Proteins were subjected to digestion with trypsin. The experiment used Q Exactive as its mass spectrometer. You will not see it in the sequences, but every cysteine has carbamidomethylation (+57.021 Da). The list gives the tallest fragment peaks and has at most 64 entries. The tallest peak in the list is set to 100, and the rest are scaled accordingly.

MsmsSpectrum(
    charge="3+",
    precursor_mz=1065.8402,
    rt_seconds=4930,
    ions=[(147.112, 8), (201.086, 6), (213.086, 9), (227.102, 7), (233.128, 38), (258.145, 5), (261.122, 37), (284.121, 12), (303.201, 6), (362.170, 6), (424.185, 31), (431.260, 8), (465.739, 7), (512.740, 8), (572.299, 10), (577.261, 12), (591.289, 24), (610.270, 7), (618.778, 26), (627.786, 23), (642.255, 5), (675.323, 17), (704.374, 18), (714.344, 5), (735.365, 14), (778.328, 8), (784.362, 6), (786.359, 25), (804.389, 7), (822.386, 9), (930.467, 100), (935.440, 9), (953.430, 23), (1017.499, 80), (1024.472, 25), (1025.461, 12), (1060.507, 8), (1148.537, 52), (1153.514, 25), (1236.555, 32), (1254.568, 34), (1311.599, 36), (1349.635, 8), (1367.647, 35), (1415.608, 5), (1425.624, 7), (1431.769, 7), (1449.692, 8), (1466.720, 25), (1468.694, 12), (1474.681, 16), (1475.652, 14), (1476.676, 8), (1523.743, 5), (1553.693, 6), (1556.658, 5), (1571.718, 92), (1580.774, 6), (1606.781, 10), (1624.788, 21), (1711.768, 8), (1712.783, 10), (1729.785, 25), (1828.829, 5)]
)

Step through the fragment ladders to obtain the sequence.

The neutral mass calculated from the precursor m/z 1065.8402 and charge 3+ is 3194.499 Da.

y ladder (C-terminus first), start = water + proton (19.018):
y1 147.112: +128.094 = K
y 303.201: +156.089 = perhaps R, or G + V (order unknown)
y 431.260: +128.059 = Q
y 591.289: +160.029 = C(+57.02)
y 704.374: +113.085 = L/I
y 930.467: +226.093 = perhaps E + P (order unknown)
y 1017.499: +87.032 = S
y 1148.537: +131.038 = M
y 1311.599: +163.062 = Y
y 1474.681: +163.082 = Y
y 1571.718: +97.037 = P
y 1729.785: +158.067 = perhaps A + S, or G + T (order unknown)
Remainder from the last y ion to MH+: 1465.72 = residues left unassigned

Beginning at a proton (1.007), read the b ions from the N-terminus:
b 572.299: +571.292 = residues left unassigned
b 735.365: +163.066 = Y
b 822.386: +87.021 = S
b 953.430: +131.044 = M
b 1024.472: +71.042 = A
b 1153.514: +129.042 = E
b 1254.568: +101.054 = T
b 1367.647: +113.079 = L/I
b 1466.720: +99.073 = V
b 1523.743: +57.023 = G
b 1624.788: +101.045 = T

So far the sequence reads [571.292 Da]YSMAETLVGTPYYMS[226.093 Da]LCQ[156.089 Da]K, with masses in place of the unread parts. I and L are not distinguished.

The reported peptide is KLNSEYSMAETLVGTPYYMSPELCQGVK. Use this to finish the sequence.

571.292 Da is KLNSE, whose residues add up to 571.297.
226.093 Da is PE, whose residues add up to 226.095.
156.089 Da is GV, whose residues add up to 156.090.
The whole peptide comes to 3194.497 Da, against 3194.499 measured.

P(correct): 99%
Peaks accounted for:
mz,ion
930.467,y8
1571.718,y13
1017.499,y9
1148.537,y10
233.128,internal-PY-CO
261.122,internal-PY
1311.599,y11
1367.647,b12
1254.568,b11
1236.555,b11-H2O
424.185,internal-PYY
618.778,b11-H2O++
1024.472,b9
1729.785,y15
786.359,y13++
1153.514,b10
1466.720,b13
591.289,y5
627.786,b11++
953.430,b8
1624.788,b15
704.374,y6
675.323,b12-H2O++
1474.681,y12
1475.652,b26++
735.365,b6
577.261,b10++
1712.783,y15-H2O M+1
572.299,b5
1606.781,b15-H2O
822.386,b7
1349.635,b12-H2O
147.112,y1
1711.768,y15-H2O
431.260,y4
512.740,b9++
1449.692,b13-NH3
804.389,b7-H2O
465.739,y8++
227.102,internal-PE
201.086,internal-AE
303.201,y3
362.170,internal-TPY
1553.693,y13-H2O
1523.743,b14
258.145,internal-VGT
642.255,internal-PYYMS